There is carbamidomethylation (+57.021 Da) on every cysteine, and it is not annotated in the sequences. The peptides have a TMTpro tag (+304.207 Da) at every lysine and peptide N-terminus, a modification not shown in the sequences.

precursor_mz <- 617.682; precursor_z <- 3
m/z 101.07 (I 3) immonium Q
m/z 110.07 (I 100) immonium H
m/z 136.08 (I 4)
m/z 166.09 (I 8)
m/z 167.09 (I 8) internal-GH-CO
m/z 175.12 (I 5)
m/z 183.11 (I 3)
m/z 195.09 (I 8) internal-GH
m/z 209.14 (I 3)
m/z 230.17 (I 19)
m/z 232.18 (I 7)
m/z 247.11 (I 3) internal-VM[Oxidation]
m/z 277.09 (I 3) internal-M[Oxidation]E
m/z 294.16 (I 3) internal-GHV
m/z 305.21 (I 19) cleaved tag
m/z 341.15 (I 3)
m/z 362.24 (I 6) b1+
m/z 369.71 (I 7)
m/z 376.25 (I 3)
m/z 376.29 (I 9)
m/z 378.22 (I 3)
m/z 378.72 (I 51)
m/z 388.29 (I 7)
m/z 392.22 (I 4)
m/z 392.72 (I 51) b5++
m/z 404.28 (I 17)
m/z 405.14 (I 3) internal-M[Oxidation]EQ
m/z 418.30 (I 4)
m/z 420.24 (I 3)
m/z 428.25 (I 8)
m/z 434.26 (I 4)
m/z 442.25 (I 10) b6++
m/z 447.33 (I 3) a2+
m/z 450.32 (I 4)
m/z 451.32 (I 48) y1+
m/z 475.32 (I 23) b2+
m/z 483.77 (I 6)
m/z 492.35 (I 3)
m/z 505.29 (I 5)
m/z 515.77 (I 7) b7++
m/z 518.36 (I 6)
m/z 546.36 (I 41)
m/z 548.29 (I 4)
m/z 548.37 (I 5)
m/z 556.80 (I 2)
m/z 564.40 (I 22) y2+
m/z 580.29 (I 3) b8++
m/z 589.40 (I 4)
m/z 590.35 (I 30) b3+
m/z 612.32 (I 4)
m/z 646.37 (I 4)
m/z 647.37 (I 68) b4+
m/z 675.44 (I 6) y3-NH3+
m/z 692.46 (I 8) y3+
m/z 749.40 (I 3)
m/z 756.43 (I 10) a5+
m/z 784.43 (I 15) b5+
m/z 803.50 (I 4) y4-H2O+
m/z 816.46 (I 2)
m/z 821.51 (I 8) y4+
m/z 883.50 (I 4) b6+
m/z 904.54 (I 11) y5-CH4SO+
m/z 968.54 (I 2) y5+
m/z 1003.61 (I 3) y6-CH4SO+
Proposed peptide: GLDGHVM[Oxidation]EQLK [secure]
Modified residues: oxidation on M7 | Explained intensity: 65% | Cleavages seen: 10 of 10 | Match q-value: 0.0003 | Neutral mass: 1850.024 Da

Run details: Organism of origin: Arabidopsis thaliana. Sample conditions: material: seedlings; medium: MS solid medium. Enzyme used for proteolysis: trypsin. Spectra were acquired by HCD fragmentation; the instrument was Q Exactive HF.